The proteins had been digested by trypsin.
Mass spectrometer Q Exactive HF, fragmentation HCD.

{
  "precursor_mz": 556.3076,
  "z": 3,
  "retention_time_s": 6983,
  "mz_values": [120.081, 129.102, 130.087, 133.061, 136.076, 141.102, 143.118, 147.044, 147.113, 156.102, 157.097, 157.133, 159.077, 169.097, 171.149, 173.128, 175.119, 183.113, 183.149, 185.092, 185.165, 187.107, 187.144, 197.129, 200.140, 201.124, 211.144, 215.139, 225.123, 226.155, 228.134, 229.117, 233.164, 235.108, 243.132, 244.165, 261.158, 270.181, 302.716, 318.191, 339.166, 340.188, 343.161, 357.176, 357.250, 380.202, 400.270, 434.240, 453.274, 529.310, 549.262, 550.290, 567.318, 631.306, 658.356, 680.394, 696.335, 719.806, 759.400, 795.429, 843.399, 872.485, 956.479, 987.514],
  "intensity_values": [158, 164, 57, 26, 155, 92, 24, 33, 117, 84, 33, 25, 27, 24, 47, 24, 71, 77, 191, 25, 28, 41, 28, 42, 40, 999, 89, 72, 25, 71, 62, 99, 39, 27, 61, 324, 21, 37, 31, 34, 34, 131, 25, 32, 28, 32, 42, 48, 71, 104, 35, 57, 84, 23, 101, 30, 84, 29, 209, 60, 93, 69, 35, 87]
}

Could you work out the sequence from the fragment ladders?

A neutral mass of 1665.901 Da follows from the precursor at m/z 556.3076 with charge 3+.

Reading the y ions from the C-terminus, with water plus a proton (19.018) as the start:
y1 147.113: +128.095 = K
y2 244.165: +97.052 = P
y3 400.270: +156.105 = R
y4 529.310: +129.040 = E
y5 658.356: +129.046 = E
y6 759.400: +101.044 = T
y7 872.485: +113.085 = L/I
y8 987.514: +115.029 = D
How far from the last y ion to MH+? 679.39 = a gap, not read here

The b ions, taken from the N-terminus, build up from a proton (1.007):
b2 211.144: +210.137 = possibly L/I + P
b3 340.188: +129.044 = E
b4 453.274: +113.086 = L/I
b5 567.318: +114.044 = N
b6 680.394: +113.076 = L/I
b7 795.429: +115.035 = D

Putting the steps together: <210.137>ELNLDLTEERPK. This is not a full sequence. Any L could be I.

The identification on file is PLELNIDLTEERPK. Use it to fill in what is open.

PL accounts for the 210.137 gap (calc. 210.137).
The peptide's calculated mass is 1665.894 Da.

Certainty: almost certain
Explained peaks: 129.102 is y1-H2O, 130.087 is y1-NH3, 147.113 is y1, 183.149 is a2, 211.144 is b2, 226.155 is y2-H2O, 244.165 is y2, 339.166 is internal ELN-H2O, 340.188 is b3, 343.161 is internal NID, 357.176 is internal ELN, 380.202 is y6++, 400.270 is y3, 453.274 is b4, 529.310 is y4, 550.290 is b5-NH3, 567.318 is b5, 658.356 is y5, 680.394 is b6, 759.400 is y6, 795.429 is b7, 872.485 is y7, 987.514 is y8
Another precursor seems to contribute: GVLFFDGTTR (2+, m/z 556.79): 157.097 is b2, 175.119 is y1, 270.181 is b3, 434.240 is y4, 549.262 is y5, 696.335 is y6, 843.399 is y7, 956.479 is y8